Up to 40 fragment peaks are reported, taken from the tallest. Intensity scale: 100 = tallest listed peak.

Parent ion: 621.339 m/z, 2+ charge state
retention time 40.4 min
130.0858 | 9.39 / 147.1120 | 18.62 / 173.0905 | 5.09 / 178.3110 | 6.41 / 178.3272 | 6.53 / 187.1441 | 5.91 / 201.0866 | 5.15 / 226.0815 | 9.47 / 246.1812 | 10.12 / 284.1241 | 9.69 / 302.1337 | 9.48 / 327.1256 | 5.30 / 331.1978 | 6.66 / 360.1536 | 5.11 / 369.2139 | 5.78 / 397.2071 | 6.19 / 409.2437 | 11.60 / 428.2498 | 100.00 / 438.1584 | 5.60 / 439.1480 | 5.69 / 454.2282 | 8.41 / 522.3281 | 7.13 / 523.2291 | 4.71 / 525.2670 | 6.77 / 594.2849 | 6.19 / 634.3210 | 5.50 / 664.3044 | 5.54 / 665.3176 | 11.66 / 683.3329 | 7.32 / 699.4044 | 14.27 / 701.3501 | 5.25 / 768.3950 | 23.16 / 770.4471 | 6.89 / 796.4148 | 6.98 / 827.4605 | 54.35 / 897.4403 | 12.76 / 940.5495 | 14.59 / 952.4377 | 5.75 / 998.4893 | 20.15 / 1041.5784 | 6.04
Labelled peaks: {"y1 +K": 147.1120, "y3 +PS": 331.1978, "y4 +P": 428.2498, "y7 +SAI": 699.4044, "y8 +A": 770.4471, "y9 +G": 827.4605, "y10 +L": 940.5495, "y11 +T": 1041.5784, "b2 +EA": 201.0866, "b3 +T": 302.1337, "b8": 701.3501, "y1-NH3": 130.0858, "b3-H2O": 284.1241, "b4-H2O": 397.2071, "b5-H2O": 454.2282, "b6-H2O": 525.2670, "b8-H2O": 683.3329, "b9-H2O": 796.4148, "a2": 173.0905, "int. SAIP": 369.2139}
Sequence: EATLGASAIPPSK
Confidence: 99%
Modifications: none
Molecular formula: C54H92N14O19
Calculated monoisotopic mass: 1240.6663 Da
Backbone bonds with an ion: 9 of 12
Neutral mass: 1240.663 Da

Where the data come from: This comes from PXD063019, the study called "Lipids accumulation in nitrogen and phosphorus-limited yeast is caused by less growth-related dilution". The study covers Yarrowia lipolytica and Rhodotorula toruloides. The sample: strain: IFO0880; material: cells; method: label-free data-dependent acquisition, Orbitrap Fusion Lumos. Digested with trypsin. The method of fragmentation was HCD.